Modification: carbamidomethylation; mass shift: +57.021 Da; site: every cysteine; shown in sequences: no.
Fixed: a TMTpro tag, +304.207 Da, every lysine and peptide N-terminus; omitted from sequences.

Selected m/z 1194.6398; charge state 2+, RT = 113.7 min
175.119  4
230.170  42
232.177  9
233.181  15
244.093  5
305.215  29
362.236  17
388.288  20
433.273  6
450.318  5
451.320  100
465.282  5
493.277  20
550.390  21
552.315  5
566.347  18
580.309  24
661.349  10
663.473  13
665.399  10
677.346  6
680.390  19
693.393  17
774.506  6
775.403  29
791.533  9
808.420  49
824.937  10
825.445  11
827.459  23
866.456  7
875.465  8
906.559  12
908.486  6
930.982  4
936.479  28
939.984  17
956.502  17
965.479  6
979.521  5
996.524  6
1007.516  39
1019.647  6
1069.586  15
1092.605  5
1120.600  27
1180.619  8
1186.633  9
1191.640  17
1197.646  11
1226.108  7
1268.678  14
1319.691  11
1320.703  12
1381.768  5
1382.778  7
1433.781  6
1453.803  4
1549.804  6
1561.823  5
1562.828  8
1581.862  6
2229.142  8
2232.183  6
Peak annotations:
244.093 int. DQ
305.215 intact tag
362.236 b1
451.320 y1
465.282 a2
493.277 b2
552.315 a3
566.347 y2
580.309 b3
665.399 a4
680.390 y3
693.393 b4
808.420 b5
827.459 y4
908.486 a6
936.479 b6
956.502 y5
979.521 a7
1007.516 b7
1069.586 y6
1092.605 a8
1120.600 b8
1180.619 y7-NH3
1191.640 b9
1197.646 y7
1268.678 y8
1319.691 b10
1320.703 b10 M+1
1381.768 y9
1382.778 y9 M+1
1561.823 b12
1562.828 b12 M+1
Leading candidate: GMSIDQALAQLEFNDK (very high)
Mods: only the fixed ones
Calculated mass: 2387.2652 Da
Precursor mass error: -0.1 ppm
Share of listed intensity explained: 63%
Backbone bonds with an ion: 15 of 15
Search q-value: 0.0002
Protein match: Large ribosomal subunit protein uL22m (MRPL22, Q9NWU5)
Location: 90-105
Protein's organism: Homo sapiens
Stretches of unproven order: none

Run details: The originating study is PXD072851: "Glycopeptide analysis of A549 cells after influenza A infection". Cells lysed in strong lysis buffer, trypsin digestion, TMT labelling, glycopeptide enrichment with phenylboronic acid beads (glyco proteome), off-line pre-fractionation, nano-LC-MS/MS on Orbitrap (Q Exactive Plus / Exploris 480). Conditions of this sample: organism: Homo sapiens; influenza A virus; strain: A549; material: cells; fraction: F13. Digestion was done with trypsin. Frag. method: HCD.